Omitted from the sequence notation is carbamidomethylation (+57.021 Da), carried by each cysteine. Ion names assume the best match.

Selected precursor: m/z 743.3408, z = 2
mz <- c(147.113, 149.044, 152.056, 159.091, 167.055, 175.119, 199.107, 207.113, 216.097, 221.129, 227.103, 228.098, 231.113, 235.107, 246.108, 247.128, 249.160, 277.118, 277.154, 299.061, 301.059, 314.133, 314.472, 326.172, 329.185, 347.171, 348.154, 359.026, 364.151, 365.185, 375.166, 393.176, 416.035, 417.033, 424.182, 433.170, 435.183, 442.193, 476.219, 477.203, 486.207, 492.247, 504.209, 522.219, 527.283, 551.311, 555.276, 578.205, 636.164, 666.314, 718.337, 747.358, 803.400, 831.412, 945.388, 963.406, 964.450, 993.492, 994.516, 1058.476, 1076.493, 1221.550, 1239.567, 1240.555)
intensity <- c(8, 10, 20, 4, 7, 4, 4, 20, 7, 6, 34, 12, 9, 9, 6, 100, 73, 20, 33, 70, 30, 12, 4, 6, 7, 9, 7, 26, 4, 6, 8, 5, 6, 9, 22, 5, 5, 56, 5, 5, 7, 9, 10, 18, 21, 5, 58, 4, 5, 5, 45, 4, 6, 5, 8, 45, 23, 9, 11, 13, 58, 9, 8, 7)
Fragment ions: {"247.128": "y2", "964.450": "y8", "246.108": "b3", "393.176": "b4", "522.219": "b5", "963.406": "b9", "1076.493": "b10", "228.098": "b3-H2O", "375.166": "b4-H2O", "504.209": "b5-H2O", "945.388": "b9-H2O", "1058.476": "b10-H2O", "1221.550": "b11-H2O", "365.185": "a4", "314.133": "int. PES", "329.185": "int. SQL", "364.151": "int. SFE", "442.193": "int. PESQ", "492.247": "int. SQLY", "555.276": "int. PESQL", "718.337": "int. PESQLY"}
Proposed sequence: ASSFEPESQLYID
Posterior probability: 99%
Other possibilities: none close
Elemental formula: C66H96N14O25; Monoisotopic mass: 1484.6671 Da; Share of listed intensity explained: 47%; Bonds covered: 6 of 12; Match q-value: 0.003; From protein: Probable H/ACA ribonucleoprotein complex subunit 1-like protein (garr-1, Q9TYK1); Position in protein: 123-135; Termini: one end was not made by the enzyme; Order taken from the database: A1-S3, P6-Q9, I12-D13

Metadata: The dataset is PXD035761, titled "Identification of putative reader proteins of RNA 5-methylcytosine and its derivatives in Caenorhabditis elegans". The sample under study is from Caenorhabditis elegans. Sample details: material: whole worm lysate, RNA bait pulldown; time: gravid adult; medium: NGM plates with E. coli HB101. The sample was digested using trypsin. Instrument for these spectra: Q Exactive. Fragment peaks have been charge-reduced to 1+ wherever their charge could be determined.